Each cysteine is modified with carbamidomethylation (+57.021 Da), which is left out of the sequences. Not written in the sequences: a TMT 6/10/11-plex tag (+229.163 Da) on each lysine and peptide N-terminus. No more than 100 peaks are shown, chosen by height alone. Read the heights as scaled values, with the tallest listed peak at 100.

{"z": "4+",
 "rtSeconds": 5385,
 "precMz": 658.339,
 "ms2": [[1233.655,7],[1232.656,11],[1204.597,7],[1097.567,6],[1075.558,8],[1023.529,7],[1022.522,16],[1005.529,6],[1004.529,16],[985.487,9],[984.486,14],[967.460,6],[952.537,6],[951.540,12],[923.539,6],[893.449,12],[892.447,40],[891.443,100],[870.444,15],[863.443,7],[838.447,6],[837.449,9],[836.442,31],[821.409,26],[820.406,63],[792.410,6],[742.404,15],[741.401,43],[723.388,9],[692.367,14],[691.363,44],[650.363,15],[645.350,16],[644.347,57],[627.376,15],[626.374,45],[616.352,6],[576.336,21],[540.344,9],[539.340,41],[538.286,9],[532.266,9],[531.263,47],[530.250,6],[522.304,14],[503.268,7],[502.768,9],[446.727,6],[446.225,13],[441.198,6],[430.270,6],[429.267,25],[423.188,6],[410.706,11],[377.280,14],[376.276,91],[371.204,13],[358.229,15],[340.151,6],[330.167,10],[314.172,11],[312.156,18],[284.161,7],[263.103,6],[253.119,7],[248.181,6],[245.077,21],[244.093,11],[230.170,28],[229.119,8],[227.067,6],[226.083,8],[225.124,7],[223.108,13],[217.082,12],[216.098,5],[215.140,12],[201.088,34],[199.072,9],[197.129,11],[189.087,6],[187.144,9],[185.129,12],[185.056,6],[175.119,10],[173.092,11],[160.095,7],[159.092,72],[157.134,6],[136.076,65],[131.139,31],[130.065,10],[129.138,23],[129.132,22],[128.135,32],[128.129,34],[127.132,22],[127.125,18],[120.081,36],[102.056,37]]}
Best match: QAFDEAIAELDTLNEDSYK
How sure: confident, 99%
Theoretical neutral mass: 2629.3165 Da | Intensity explained: 73% | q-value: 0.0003 | Protein match: Tyrosine 3-monooxygenase/tryptophan 5-monooxygenase activation protein, beta polypeptide a (YWHAB, A0A669C4V7) | Protein positions: 194-212 | Species: Oreochromis niloticus | Observed mass: 2629.327 Da | Order taken from the database: L10-T12
Matched peaks: 102.056 imm. E, 120.081 imm. F, 127.125 reporter ion, 127.132 reporter ion, 128.129 reporter ion, 128.135 reporter ion, 129.132 reporter ion, 129.138 reporter ion, 131.139 reporter ion, 136.076 imm. Y, 157.134 int. AI-CO, 173.092 int. EA-CO, 185.129 int. AI, 187.144 int. TL-CO, 189.087 int. DT-CO, 197.129 int. TL-H2O, 199.072 int. DT-H2O, 201.088 int. EA, 215.140 int. TL, 216.098 int. NE-CO, 217.082 int. DT, 226.083 int. NE-H2O, 227.067 int. DE-H2O, 229.119 int. LD, 230.170 tag ion, 244.093 int. NE, 245.077 int. DE, 263.103 int. FD, 312.156 int. LDT-H2O, 314.172 int. EAI, 330.167 int. LDT, 358.229 b1, 371.204 y4^2, 376.276 y1, 377.280 y1 iso1, 429.267 b2, 430.270 b2 iso1, 539.340 y2, 540.344 y2 iso1, 576.336 b3, 626.374 y3, 627.376 y3 iso1, 691.363 b4, 692.367 b4 iso1, 723.388 y4-H2O, 741.401 y4, 742.404 y4 iso1, 792.410 a5, 820.406 b5, 821.409 b5 iso1, 863.443 a6, 870.444 y5, 891.443 b6, 892.447 b6 iso1, 893.449 b6 iso2, 967.460 y6-NH3, 984.486 y6, 985.487 y6 iso1, 1004.529 b7, 1005.529 b7 iso1, 1075.558 b8, 1097.567 y7, 1204.597 b9

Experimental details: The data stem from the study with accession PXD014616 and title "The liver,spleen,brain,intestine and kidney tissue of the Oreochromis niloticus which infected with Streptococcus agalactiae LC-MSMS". The sample was prepared from Oreochromis niloticus niloticus. Proteins were proteolysed with trypsin. Which instrument and fragmentation? Q Exactive and HCD.